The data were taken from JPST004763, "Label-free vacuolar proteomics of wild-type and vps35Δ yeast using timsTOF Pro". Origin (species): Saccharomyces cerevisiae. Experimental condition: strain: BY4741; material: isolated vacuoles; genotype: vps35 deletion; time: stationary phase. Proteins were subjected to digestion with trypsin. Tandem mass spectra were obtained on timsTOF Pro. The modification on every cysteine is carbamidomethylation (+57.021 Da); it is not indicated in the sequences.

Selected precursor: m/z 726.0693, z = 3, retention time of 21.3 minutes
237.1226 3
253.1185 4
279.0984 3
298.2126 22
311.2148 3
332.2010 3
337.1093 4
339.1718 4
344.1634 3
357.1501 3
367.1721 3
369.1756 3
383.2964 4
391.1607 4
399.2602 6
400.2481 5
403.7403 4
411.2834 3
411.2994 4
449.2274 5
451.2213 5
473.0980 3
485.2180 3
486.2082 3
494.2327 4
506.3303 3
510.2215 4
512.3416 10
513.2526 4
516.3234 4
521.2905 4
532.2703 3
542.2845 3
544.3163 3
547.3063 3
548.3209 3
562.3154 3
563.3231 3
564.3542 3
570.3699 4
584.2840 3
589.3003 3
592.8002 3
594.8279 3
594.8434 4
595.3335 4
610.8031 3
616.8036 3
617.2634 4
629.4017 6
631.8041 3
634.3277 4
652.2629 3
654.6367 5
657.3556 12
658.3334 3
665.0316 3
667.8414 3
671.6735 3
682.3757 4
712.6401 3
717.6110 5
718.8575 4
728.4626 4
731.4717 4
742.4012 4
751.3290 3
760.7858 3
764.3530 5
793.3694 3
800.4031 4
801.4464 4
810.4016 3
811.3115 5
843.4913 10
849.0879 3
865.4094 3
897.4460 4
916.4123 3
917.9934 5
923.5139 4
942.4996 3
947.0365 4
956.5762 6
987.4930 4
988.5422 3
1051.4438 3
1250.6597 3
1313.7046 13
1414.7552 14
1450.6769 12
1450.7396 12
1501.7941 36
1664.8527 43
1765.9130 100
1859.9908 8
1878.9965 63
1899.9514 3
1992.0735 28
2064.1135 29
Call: IAIITYSTYGHIDVLAQAVK, probability 99%
PTMs: none
Theoretical neutral mass: 2175.1940 Da
Measured neutral mass: 2175.186 Da
Matched peaks: 298.2126 b(3), 399.2602 internal AIIT, 411.2994 b(4), 512.3416 b(5), 629.4017 y(6), 657.3556 y(12)^2+, 728.4626 y(7), 742.4012 y(14)-H2O^2+, 843.4913 y(8), 956.5762 y(9), 1313.7046 y(12), 1414.7552 y(13), 1501.7941 y(14), 1664.8527 y(15), 1765.9130 y(16), 1859.9908 b(17), 1878.9965 y(17), 1992.0735 y(18)